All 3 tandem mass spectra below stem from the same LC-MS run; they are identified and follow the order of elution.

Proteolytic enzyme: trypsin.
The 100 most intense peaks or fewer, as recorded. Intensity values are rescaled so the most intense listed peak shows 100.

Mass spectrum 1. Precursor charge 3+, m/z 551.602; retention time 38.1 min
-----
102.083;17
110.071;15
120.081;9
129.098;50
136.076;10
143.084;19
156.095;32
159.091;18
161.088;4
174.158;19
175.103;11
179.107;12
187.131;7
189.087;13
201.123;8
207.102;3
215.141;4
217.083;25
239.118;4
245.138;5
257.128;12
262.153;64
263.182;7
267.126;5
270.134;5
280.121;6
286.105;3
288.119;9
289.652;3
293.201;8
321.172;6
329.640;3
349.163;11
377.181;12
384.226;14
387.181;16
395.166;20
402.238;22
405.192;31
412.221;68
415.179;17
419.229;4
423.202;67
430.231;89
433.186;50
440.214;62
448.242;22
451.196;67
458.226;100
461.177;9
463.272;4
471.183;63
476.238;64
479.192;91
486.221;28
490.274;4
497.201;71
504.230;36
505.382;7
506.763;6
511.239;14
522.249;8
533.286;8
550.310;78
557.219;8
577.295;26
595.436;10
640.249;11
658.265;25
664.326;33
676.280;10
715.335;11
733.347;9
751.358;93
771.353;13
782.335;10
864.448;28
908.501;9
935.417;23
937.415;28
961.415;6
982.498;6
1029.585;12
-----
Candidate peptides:
1. TDSEAATLLSSTVDSR (0.99)
Modifications: none
Molecular formula: C66H113N19O30
Bonds covered: 8 of 15
Identified fragments:
a2	189.09
b2	217.08
y2	262.15
b3-H2O	286.11
internal SEA	288.12
y3	377.18
b6-H2O	557.22
y5	577.30
b7-H2O	658.27
y6	664.33
b7	676.28
y7-H2O	733.35
y7	751.36
b8-H2O	771.35
y8	864.45

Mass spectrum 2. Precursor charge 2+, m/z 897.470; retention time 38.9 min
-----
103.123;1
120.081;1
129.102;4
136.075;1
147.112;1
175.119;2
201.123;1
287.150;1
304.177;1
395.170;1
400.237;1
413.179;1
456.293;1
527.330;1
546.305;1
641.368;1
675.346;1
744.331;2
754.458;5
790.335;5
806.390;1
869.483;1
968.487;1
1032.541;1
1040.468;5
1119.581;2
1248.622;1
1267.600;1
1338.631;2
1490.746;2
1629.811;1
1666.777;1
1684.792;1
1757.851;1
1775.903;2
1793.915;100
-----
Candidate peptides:
1. FRLEESYDLNAPLAR (0.90)
Modifications: none
Molecular formula: C80H124N22O25
Bonds covered: 10 of 14
Identified fragments:
Imm-F	120.08
Imm-Y	136.08
y1	175.12
b2-NH3	287.15
b2	304.18
b3-NH3	400.24
y4	456.29
y5	527.33
b4	546.31
y6	641.37
b5	675.35
y7	754.46
y8	869.48
y9	1032.54
b8	1040.47
y10	1119.58
y11	1248.62
b10	1267.60
b11	1338.63
y13	1490.75
y14-NH3	1629.81
precursor	1793.92

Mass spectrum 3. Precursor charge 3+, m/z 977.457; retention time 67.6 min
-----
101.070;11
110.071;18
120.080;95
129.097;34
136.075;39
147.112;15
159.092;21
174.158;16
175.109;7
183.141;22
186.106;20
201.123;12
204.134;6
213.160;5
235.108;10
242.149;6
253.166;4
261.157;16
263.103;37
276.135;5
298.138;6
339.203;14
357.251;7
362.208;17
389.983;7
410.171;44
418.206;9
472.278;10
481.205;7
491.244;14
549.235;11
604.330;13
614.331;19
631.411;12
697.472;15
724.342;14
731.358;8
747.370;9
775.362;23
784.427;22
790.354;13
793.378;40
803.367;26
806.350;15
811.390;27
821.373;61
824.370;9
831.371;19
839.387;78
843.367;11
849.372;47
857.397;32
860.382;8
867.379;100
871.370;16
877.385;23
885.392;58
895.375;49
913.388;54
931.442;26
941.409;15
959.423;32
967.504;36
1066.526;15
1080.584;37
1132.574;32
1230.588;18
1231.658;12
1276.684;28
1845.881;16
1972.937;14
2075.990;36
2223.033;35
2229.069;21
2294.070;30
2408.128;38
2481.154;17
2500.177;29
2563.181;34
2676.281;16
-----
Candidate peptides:
1. FDFLNAM[+15.9949]NDEESNAHVISYLLETGGK (0.99)
Modifications: oxidation on M7
Molecular formula: C128H192N32O45S
Bonds covered: 14 of 25
Identified fragments:
Imm-H	110.07
Imm-F	120.08
Imm-Y	136.08
y1	147.11
y2	204.13
a2	235.11
y3	261.16
b2	263.10
y4	362.21
b3	410.17
y5	491.24
y6	604.33
y9	967.50
y10	1080.58
y19	2075.99
y20	2223.03
y21	2294.07
y22	2408.13